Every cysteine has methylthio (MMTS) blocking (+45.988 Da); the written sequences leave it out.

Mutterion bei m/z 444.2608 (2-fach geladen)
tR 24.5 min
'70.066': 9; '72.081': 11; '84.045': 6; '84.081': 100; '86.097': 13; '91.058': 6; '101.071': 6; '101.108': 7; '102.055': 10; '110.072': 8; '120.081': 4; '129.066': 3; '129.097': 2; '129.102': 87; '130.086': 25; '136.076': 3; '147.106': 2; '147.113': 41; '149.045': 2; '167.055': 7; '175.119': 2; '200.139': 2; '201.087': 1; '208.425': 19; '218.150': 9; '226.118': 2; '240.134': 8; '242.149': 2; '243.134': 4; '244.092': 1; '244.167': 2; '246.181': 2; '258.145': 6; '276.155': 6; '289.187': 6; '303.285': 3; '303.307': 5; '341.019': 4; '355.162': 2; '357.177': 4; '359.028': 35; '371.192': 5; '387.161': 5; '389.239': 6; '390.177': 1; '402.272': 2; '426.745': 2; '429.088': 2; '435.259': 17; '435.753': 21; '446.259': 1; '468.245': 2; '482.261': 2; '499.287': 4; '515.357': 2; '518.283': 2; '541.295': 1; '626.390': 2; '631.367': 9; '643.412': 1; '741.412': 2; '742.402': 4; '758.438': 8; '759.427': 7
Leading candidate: KQLELEK
Certainty: 0.90
Molecular formula: C39H70N10O13
Monoisotopic mass: 886.5124 Da
Precursor mass error: -6.0 ppm
Share of listed intensity explained: 68%
Backbone bonds with an ion: 6 of 6
Observed mass: 886.507 Da
Explained peaks: y1 147.113; y2 276.155; y3 389.239; y4 518.283; y5 631.367; y6 759.427; b4 499.287; b6 741.412; y1-H2O 129.102; y1-NH3 130.086; y2-H2O 258.145; y6-NH3 742.402; b2-NH3 240.134; b4-NH3 482.261; a1 101.108; precursor-H2O 2+ 435.259; precursor-NH3 2+ 435.753; internal-QLE 371.192; immonium E-H2O 84.045; immonium K-NH3 84.081; immonium L/I 86.097; immonium Q 101.071; immonium E 102.055

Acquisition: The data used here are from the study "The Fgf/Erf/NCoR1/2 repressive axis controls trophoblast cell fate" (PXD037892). The sample is from Mus musculus. The sample: strain: TSGFP trophoblast stem cell line; material: trophoblast stem cells; genotype: Tbl1x-3xFlag overexpression; treatment: PD0325901; dose: 3 µM; extract: anti-FLAG co-immunoprecipitation of nuclear extract, on-bead digest; method: Q Exactive HF. Enzyme used for proteolysis: trypsin. Fragment ions were generated by HCD.